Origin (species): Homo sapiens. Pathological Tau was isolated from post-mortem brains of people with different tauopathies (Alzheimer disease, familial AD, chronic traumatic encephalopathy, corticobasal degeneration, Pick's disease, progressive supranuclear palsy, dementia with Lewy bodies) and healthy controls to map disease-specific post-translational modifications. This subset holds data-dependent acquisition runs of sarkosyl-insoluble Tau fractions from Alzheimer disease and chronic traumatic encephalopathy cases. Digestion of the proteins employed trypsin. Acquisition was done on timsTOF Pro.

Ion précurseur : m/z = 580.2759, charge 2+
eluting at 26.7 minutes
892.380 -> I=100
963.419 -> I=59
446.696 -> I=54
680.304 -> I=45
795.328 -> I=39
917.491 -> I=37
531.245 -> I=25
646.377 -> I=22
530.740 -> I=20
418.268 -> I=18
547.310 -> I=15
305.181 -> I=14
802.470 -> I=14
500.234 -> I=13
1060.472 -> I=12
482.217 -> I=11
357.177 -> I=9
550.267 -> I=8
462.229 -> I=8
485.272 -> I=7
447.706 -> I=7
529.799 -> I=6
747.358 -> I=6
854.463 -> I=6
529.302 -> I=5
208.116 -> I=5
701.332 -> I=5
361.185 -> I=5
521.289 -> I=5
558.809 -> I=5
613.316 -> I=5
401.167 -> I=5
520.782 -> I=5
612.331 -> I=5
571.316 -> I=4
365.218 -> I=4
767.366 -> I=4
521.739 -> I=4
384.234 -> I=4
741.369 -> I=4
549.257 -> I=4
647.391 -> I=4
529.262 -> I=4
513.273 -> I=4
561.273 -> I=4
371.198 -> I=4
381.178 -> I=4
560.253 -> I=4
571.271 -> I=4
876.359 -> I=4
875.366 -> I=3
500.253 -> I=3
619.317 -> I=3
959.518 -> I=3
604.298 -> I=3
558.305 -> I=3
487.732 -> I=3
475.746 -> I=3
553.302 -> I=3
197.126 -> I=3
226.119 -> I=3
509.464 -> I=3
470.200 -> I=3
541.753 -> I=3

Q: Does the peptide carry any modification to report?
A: No.

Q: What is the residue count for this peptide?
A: Residue count: 11.

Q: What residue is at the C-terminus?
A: Residue: arginine (R).

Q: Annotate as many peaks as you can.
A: y3 +GER = 361.185; y4 +T = 462.229; y5 +S = 549.257; y6 +M = 680.304; y7 +D = 795.328; y8 +P = 892.380; y8^2 = 446.696; y9 +A = 963.419; y9^2 = 482.217; y10 +P = 1060.472; y10^2 = 530.740; b2 +VP = 197.126; b4 +AP = 365.218; y5-H2O = 531.245; y8-NH3 = 875.366; y10-H2O^2 = 521.739; precursor-H2O^2 = 571.271; PAPD internal = 381.178

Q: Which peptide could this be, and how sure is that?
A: VPAPDMSTGER - 0.99

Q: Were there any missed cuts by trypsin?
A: None present.